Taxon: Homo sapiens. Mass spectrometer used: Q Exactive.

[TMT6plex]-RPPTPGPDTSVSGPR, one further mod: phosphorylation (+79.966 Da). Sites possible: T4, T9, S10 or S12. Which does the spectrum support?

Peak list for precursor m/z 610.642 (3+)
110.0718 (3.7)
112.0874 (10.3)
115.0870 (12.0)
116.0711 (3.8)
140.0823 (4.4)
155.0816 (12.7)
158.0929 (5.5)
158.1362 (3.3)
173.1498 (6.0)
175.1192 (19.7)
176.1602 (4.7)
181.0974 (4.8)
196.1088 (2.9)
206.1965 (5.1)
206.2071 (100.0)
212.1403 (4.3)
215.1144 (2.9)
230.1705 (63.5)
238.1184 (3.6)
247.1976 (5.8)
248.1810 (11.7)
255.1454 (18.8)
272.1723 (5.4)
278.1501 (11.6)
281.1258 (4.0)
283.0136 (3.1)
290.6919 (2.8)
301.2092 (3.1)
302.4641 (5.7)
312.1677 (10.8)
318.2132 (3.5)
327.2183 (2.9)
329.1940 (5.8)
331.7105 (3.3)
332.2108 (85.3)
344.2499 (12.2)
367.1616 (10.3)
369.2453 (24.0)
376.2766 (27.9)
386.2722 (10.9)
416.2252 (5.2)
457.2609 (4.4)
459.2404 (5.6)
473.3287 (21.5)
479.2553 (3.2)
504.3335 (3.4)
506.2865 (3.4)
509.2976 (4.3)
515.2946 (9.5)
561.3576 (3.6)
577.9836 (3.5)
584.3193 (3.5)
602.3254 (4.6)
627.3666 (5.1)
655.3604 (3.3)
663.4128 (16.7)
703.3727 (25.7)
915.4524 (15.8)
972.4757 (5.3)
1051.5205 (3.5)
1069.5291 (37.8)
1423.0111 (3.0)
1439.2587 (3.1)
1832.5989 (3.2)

What is seen for y7 at 703.3727, y10 at 972.4757 and y11 at 1069.5291 fits T4 and does not fit T9. What is seen for y7 at 703.3727, y10 at 972.4757 and y11 at 1069.5291 fits T4 and does not fit S10. Looking at y7 at 703.3727, y10 at 972.4757 and y11 at 1069.5291, the match is with T4, not with S12. Position of the modification: T4. Written out: [TMT6plex]-RPPT[Phospho]PGPDTSVSGPR.

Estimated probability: 0.99
Labelled peaks:
175.12  y1
272.17  y2
329.19  y3
416.23  y4
515.29  y5
602.33  y6
703.37  y7
972.48  y10
1069.53  y11
386.27  b1
290.69  b3++
158.09  y1-NH3
255.15  y2-NH3
312.17  y3-NH3
584.32  y6-H2O
1051.52  y11-H2O
663.41  b4-H3PO4
332.21  b4-H3PO4++
577.98  prec-H3PO4+++
915.45  prec++
155.08  int(PG)
367.16  int(PGPD)
112.09  imm. R-NH3
230.17  tag ion